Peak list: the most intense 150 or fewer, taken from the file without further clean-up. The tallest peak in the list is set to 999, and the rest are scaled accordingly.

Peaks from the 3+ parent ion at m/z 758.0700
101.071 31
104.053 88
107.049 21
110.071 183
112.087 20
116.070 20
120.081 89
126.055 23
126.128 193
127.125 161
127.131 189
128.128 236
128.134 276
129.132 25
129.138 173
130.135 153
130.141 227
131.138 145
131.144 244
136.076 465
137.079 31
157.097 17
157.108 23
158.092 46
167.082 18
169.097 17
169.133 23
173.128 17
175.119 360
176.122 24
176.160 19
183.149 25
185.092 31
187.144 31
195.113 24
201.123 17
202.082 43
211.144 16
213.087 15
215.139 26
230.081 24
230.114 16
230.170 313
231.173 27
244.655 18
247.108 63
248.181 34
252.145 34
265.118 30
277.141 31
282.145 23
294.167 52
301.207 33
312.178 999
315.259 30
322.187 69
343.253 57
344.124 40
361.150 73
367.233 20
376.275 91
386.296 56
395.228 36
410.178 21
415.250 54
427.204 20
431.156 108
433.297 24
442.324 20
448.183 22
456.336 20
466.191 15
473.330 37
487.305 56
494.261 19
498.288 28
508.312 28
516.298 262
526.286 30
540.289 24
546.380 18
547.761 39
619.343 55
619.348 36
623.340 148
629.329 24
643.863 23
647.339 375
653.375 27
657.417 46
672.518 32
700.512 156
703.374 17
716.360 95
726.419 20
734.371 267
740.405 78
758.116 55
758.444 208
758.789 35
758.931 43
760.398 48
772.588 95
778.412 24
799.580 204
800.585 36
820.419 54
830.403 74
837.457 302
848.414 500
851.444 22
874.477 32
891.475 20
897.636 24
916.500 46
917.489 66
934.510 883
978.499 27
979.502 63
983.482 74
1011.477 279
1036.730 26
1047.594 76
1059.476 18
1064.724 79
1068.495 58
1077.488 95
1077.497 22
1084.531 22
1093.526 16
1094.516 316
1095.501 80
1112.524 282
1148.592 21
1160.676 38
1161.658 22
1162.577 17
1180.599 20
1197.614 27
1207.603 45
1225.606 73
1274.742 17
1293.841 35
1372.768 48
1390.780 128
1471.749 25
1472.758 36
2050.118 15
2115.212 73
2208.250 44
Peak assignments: 312.178 -> y(2), 934.510 -> y(8), 848.414 -> b(6), 136.076 -> imm(Y), 647.339 -> b(4), 175.119 -> y(1), 1094.516 -> b(8)-H2O, 230.170 -> intact tag, 837.457 -> y(7), 1112.524 -> b(8), 1011.477 -> b(7), 128.134 -> reporter, 734.371 -> b(5), 516.298 -> b(3), 131.144 -> reporter, 128.128 -> reporter, 130.141 -> reporter, 126.128 -> reporter, 127.131 -> reporter, 110.071 -> imm(H), 129.138 -> reporter, 127.125 -> reporter, 130.135 -> reporter, 623.340 -> int. PPSLLD, 131.138 -> reporter, 716.360 -> b(5)-H2O, 104.053 -> imm(M), 1095.501 -> b(8)-NH3, 740.405 -> y(6), 1047.594 -> y(9), 830.403 -> b(6)-H2O, 983.482 -> a(7), 1225.606 -> b(9), 917.489 -> y(8)-NH3, 247.108 -> int. YT-H2O, 619.343 -> a(4), 820.419 -> a(6), 415.250 -> b(2), 294.167 -> y(2)-H2O, 916.500 -> y(8)-H2O, 158.092 -> y(1)-NH3, 1207.603 -> b(9)-H2O, 202.082 -> int. SN, 1160.676 -> y(10), 395.228 -> int. LPPS, 301.207 -> b(1), 185.092 -> int. PS, 187.144 -> int. TL-CO, 137.079 -> imm(Y) isotope, 265.118 -> int. YT, 526.286 -> int. PSLLD, 498.288 -> b(3)-H2O, 508.312 -> int. PPSLL, 653.375 -> y(5), 1197.614 -> a(9), 231.173 -> intact tag isotope, 215.139 -> int. TL, 183.149 -> int. LP-CO, 129.132 -> reporter, 540.289 -> y(4), 195.113 -> int. PP, 176.122 -> y(1) isotope, 629.329 -> b(4)-H2O, 157.108 -> y(1)-H2O, 282.145 -> int. PPS, 1084.531 -> a(8), 410.178 -> y(3)-NH3, 112.087 -> imm(R-NH3), 427.204 -> y(3), 167.082 -> int. PS-H2O, 201.123 -> int. SL, 157.097 -> int. PS-CO, 173.128 -> int. SL-CO, 211.144 -> int. LP, 466.191 -> int. SNYT
Suggested sequence: [TMT6plex]-ANTMSNYTLLPPSLLDHR (very high, 99%)
PTMs: a TMT 6/10/11-plex tag on the N-terminus
Cleavages seen: 17 of 17
Protein: Sulfotransferase 2B1 (SULT2B1, O00204)
Observed mass: 2271.188 Da
Residues whose order the peaks leave open: none

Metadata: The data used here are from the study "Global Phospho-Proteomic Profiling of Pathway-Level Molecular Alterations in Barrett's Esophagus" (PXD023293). The biological material was derived from Homo sapiens. Protein digestion was performed with trypsin. MS instrument: Q Exactive HF-X. Multiply charged fragments may be listed at their singly charged m/z, since the data were charge-deconvoluted.